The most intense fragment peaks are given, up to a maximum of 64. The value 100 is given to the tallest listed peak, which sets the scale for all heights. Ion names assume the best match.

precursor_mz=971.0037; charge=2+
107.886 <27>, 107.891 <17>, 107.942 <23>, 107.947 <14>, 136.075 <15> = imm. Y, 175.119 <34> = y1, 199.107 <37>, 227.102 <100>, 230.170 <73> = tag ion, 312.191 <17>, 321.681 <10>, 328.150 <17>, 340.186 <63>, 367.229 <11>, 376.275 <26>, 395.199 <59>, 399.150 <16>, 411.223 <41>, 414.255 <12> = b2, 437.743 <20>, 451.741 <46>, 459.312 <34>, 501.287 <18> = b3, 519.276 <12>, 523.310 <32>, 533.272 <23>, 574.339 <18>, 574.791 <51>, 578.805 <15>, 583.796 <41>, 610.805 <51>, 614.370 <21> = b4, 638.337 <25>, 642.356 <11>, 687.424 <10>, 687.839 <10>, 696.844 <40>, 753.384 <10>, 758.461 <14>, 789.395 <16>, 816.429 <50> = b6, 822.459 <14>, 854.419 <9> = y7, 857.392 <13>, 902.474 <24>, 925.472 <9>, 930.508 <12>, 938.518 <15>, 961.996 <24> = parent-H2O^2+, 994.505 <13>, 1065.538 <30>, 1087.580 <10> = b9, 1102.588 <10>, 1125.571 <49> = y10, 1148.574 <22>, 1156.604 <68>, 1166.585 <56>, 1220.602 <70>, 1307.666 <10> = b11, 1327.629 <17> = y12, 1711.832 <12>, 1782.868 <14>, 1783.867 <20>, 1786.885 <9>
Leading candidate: [TMT6plex]-PSSISDSLAGYIC[Carbamidomethyl]SVR 99%
Chemical formula: C80[13C]4H138N21[15N]O28S | Monoisotopic mass: 1939.9876 Da | Precursor mass error: +2.7 ppm | Bond coverage: 7 of 15 | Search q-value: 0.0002 | Protein match: MmgE/PrpD family protein (DQK91_02570, A0A6P1ZNL8) | Residues: 2-17 | Taxon: Oceanidesulfovibrio marinus | Observed mass: 1939.993 Da | Order not shown by the fragments: P1-S2, S5-D6, S7-A9, G10-Y11, I12-V15

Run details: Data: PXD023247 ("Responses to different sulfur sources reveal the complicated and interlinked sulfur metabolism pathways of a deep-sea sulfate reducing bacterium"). Derived from Oceanidesulfovibrio marinus. Sample details: run type: fraction series; strain: CS1; material: cells. The digest was prepared with trypsin. Instrument = Q Exactive Plus; fragmentation = HCD.